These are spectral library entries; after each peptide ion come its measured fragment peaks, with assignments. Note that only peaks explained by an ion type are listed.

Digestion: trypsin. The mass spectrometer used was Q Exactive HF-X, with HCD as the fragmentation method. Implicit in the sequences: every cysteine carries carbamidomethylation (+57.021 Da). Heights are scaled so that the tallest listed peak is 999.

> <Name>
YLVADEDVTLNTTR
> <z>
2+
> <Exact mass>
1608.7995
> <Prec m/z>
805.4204
       m/z  Abundance        Ion
   136.078        589      imm Y
   175.122        195        y1+
   249.163        772        a2+
   277.159        999        b2+
   474.240        324    y4-NH3+
   705.400        306        y6+
   796.416        262 precursor-H2O++
   919.494        218        y8+
  1048.540        216        y9+
  1163.570        373       y10+
  1234.607        582       y11+
  1333.680        313       y12+
ID confidence: 99%